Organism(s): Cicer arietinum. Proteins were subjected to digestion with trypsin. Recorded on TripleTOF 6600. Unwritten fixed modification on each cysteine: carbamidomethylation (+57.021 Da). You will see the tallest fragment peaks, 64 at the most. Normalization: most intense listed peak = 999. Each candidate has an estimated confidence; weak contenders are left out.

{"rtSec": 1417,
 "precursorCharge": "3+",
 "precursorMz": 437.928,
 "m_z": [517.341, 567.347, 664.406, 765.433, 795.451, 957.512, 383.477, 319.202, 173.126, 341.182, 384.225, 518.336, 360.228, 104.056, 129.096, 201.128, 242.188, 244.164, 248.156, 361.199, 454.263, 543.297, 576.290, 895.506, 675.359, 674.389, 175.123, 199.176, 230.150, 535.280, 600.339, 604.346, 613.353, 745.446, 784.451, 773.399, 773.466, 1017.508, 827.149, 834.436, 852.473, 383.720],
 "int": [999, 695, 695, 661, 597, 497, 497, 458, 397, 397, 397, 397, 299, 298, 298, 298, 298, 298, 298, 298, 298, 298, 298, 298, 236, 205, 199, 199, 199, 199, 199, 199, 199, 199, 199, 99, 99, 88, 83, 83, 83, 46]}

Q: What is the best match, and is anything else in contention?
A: LLKPDPMVVATK - 0.99

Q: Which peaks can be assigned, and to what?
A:
ion	m/z
y5	517.341
b5	567.347
b6	664.406
b7	795.451
y9	957.512
y3	319.202
int(KPD)	341.182
imm M	104.056
y2	248.156
y10^2	543.297
y2-H2O	230.150

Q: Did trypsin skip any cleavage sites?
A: The peptide contains none.

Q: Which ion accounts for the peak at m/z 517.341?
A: The m/z 517.341 peak is y5, meaning the last 5 residues (VVATK), charge 1+.